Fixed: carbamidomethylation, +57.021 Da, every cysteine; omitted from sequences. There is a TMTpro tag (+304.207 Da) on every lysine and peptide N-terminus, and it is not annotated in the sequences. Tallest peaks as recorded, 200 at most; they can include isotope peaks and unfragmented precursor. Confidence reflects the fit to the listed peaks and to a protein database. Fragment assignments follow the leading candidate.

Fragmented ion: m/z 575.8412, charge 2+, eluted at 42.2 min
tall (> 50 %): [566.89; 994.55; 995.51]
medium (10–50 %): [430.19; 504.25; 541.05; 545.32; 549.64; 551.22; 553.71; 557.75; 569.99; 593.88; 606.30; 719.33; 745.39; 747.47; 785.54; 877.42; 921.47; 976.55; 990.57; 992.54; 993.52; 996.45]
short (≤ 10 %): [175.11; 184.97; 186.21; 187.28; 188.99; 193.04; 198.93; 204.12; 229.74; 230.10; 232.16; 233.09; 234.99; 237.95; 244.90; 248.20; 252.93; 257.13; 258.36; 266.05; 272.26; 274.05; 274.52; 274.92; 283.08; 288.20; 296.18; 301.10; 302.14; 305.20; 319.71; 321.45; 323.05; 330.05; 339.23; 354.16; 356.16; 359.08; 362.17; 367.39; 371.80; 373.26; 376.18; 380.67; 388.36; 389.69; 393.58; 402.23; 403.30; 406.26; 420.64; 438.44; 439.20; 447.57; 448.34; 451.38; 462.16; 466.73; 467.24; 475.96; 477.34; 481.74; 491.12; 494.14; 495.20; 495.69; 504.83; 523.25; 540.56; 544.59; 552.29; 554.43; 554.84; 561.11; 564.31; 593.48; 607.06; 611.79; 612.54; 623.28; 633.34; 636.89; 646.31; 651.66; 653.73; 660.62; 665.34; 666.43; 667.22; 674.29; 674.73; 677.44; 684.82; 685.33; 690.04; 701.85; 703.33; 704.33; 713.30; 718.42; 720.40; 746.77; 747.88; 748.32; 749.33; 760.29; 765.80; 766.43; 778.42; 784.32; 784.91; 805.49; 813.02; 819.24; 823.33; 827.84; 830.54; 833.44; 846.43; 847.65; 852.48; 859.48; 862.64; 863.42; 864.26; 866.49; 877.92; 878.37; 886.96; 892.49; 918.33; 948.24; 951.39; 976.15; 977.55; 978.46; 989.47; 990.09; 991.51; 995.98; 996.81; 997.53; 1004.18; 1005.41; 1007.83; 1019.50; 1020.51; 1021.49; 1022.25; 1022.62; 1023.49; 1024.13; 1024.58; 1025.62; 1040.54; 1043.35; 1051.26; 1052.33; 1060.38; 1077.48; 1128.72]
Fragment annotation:
175.11,y1
257.13,y2-NH3
406.26,b1
477.34,b2
545.32,y5
566.89,precursor-H2O++
606.30,b3
677.44,b4
745.39,y7
778.42,b5
859.48,b6-H2O
877.42,b6
976.55,b7
977.55,b7 iso1
Matches:
  TAEATVVR (prob. 99%)
PTMs: only the fixed ones; Elemental formula: C43[13C]7H88N12[15N]2O16; Precursor mass error: +0.0 ppm; Matched intensity: 22%; Species: Streptomyces formicae

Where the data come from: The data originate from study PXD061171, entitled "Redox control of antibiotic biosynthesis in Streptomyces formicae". Sample source (organism): Streptomyces formicae. Peptides were generated by digestion with trypsin. Acquisition details: instrument Orbitrap Eclipse, fragmentation CID. MS2 resolution: low (0.5 m/z tolerance).